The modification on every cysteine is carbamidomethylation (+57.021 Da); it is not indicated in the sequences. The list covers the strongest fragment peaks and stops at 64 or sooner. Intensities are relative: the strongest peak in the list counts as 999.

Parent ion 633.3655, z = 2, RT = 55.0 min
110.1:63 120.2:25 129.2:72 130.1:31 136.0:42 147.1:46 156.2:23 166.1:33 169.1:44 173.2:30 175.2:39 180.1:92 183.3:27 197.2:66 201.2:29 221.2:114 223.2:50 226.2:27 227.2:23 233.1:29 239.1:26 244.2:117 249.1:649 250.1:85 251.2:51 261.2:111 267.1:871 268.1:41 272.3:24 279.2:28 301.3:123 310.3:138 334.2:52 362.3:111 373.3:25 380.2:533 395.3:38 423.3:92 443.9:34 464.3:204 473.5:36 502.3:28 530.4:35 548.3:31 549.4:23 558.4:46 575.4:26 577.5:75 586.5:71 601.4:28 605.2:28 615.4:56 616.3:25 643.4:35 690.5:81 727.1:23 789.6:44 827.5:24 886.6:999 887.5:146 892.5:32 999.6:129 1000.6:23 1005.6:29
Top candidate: EHIPVLIYGPK [almost certain]
PTMs: none; Elemental formula: C61H96N14O15; Error: -1.2 ppm; Bonds covered: 9 of 10; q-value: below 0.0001; Observed mass: 1264.716 Da
Peak identities:
147.1 → y1
244.2 → y2
301.3 → y3
464.3 → y4
577.5 → y5
690.5 → y6
789.6 → y7
395.3 → y7^2
886.6 → y8
999.6 → y9
267.1 → b2
380.2 → b3
129.2 → y1-H2O
226.2 → y2-H2O
249.1 → b2-H2O
362.3 → b3-H2O
558.4 → b5-H2O
239.1 → a2
110.1 → immonium H
136.0 → immonium Y
887.5 → y8 iso1
1000.6 → y9 iso1

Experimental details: Recorded for this sample: organism: Salmonella enterica serovar Typhimurium; material: cells; medium: M9CA medium with glucose. The peptides result from digestion with trypsin. The mass spectrometer was Orbitrap Fusion Lumos. Fragments were measured at unit resolution, so match them within 0.5 m/z.